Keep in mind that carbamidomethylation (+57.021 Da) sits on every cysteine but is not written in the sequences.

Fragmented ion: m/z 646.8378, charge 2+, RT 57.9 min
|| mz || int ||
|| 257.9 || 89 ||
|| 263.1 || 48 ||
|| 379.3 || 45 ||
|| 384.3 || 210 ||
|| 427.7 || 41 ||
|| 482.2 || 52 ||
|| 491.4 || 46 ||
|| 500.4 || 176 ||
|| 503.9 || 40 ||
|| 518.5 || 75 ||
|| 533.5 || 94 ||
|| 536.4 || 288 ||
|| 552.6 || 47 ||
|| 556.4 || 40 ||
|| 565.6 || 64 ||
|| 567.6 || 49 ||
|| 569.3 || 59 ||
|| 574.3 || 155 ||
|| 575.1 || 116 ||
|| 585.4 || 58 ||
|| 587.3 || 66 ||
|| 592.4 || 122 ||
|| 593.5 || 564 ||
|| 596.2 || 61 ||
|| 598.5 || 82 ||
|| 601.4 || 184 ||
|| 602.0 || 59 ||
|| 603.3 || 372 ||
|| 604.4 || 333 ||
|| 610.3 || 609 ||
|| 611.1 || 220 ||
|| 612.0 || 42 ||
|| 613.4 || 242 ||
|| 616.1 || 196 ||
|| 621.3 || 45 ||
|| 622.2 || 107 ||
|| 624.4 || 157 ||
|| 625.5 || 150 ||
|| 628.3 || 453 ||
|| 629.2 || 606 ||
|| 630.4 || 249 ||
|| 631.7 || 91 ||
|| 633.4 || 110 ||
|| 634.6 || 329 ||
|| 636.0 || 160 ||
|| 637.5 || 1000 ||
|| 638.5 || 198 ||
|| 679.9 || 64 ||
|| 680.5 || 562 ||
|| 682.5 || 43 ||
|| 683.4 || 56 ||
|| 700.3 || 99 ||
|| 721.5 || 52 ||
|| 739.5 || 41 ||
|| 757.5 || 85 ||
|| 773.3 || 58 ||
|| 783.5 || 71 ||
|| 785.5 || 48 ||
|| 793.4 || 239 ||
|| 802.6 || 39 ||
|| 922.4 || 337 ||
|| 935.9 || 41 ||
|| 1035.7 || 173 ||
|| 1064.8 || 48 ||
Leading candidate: WAIELSGPGGGSR[+6.0201] - 99%
Mods: a heavy SILAC label on R13
Calculated mass: 1291.6616 Da
Share of listed intensity explained: 37%
Bonds covered: 6 of 12
From protein: ER membrane protein complex subunit 4 (Emc4, Q9CZX9)
Location: 17-29
Protein's organism: Mus musculus
Ion assignments: [(536.4, "y6"), (593.5, "y7"), (680.5, "y8"), (793.4, "y9"), (922.4, "y10"), (1035.7, "y11"), (500.4, "b4"), (613.4, "b5"), (700.3, "b6"), (757.5, "b7"), (482.2, "b4-H2O"), (682.5, "b6-H2O"), (739.5, "b7-H2O"), (585.4, "a5"), (637.5, "p-H2O^2")]

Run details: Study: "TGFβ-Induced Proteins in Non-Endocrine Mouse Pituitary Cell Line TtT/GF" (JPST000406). Taxonomy: Mus musculus. Experimental condition: strain: TtT/GF; material: cultured cells; silac mix: vehicle (light) and SB431542 TGFβ receptor I inhibitor (heavy); fraction: fraction 10. Digest: trypsin. Acquisition instrument: LTQ Orbitrap. Expect fragment mass errors of up to 0.5 m/z.